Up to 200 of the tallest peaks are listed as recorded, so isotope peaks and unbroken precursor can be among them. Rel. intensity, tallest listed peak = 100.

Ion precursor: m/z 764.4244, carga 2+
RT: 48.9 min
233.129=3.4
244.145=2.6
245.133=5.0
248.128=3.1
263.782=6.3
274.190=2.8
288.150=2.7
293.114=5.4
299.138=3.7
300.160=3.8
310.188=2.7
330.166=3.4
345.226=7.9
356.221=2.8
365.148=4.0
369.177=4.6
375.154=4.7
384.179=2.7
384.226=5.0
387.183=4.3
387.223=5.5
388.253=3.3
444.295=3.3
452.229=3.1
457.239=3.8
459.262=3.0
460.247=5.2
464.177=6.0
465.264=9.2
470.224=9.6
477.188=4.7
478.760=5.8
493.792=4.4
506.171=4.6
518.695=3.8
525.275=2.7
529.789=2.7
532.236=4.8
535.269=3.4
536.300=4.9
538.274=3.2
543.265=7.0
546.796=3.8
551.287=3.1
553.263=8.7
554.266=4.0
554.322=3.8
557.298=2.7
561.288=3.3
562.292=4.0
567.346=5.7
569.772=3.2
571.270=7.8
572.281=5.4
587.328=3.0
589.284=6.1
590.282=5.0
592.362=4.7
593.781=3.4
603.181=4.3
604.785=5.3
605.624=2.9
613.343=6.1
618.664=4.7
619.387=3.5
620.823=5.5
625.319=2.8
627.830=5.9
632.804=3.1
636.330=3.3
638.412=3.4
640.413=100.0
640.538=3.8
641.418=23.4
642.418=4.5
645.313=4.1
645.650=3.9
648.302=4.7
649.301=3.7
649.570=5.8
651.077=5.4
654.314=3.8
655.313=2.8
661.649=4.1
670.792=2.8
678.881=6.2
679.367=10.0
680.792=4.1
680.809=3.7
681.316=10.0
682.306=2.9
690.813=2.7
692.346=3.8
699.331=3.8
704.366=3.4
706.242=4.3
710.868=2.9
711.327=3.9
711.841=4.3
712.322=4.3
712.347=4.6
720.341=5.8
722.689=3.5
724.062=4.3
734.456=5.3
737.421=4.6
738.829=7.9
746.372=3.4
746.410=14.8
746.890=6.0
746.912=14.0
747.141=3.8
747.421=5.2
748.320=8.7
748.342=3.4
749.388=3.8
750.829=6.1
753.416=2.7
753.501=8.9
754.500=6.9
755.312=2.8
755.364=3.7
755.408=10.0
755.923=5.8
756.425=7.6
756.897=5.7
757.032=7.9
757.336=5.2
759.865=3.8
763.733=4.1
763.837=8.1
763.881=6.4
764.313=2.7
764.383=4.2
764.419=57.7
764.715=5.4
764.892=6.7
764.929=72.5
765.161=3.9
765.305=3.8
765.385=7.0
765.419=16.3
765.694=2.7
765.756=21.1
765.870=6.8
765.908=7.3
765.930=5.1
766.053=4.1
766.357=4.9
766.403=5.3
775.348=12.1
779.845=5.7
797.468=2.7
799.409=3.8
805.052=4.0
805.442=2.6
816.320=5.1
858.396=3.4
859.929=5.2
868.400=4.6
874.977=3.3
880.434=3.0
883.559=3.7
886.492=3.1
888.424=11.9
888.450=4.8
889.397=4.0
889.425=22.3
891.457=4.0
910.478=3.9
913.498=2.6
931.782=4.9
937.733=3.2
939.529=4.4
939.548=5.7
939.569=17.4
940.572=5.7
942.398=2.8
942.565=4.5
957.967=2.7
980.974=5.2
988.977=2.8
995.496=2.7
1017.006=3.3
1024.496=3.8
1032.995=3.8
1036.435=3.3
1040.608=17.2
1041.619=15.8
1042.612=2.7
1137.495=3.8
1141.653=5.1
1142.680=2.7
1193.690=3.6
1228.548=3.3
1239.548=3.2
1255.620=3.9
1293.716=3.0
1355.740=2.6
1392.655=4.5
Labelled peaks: 274.190 is y2; 300.160 is b3; 330.166 is internal LES; 345.226 is y3; 369.177 is b4-H2O; 387.183 is b4; 444.295 is y4; 470.224 is b5-H2O; 561.288 is a6; 571.270 is b6-H2O; 589.284 is b6; 640.413 is y6; 641.418 is y6 isotope; 642.418 is y6 2nd isotope; 679.367 is y13²⁺; 753.501 is y7; 754.500 is y7 isotope; 755.408 is p-H2O²⁺; 755.923 is p-NH3²⁺; 756.425 is p-NH3²⁺ isotope; 757.336 is b8-H2O; 764.419 is p²⁺; 775.348 is b8; 888.424 is b9; 939.569 is y9; 940.572 is y9 isotope; 1040.608 is y10; 1041.619 is y10 isotope; 1141.653 is y11
Rank 1: GLESTTGEIPVVAVR (confidence 99%)
Molecular formula: C66H114N18O23 | Error: +2.5 ppm | Matched intensity: 30% | Species: Bos taurus

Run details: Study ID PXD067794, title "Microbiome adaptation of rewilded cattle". The sample comes from Bos taurus. Sample details: material: feces; setting: rewilded free-ranging herd, forest and coastal foraging; extract: microbial cell protein, in-gel tryptic digest. Digestion of the proteins employed trypsin. Instrument used: timsTOF Pro.